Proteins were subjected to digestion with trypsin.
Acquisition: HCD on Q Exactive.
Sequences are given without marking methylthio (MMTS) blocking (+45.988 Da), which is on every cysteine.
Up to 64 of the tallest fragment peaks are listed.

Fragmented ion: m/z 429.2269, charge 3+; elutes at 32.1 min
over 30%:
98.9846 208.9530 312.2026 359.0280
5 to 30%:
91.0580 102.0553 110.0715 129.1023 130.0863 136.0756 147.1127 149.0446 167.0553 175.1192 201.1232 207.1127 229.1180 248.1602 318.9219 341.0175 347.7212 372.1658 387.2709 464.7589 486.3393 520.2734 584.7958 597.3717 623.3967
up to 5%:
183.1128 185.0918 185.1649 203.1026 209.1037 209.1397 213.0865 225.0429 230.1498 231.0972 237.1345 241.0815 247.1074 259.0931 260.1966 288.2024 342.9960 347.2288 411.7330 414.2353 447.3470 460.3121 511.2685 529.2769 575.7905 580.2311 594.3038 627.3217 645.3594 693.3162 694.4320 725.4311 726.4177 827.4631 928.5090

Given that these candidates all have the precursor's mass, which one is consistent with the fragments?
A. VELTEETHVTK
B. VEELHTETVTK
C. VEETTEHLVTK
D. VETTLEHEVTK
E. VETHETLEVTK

Answer: C

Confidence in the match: 0.99
Fragment ions: y1 (147.1127); y2 (248.1602); y3 (347.2288); y4 (460.3121); y5 (597.3717); y6 (726.4177); y7 (827.4631); y7^2 (414.2353); y8 (928.5090); y8^2 (464.7589); y9^2 (529.2769); b2 (229.1180); y1-H2O (129.1023); y1-NH3 (130.0863); y2-H2O (230.1498); y9-H2O^2 (520.2734); y10-H2O^2 (584.7958); a2 (201.1232); E immonium (102.0553); H immonium (110.0715)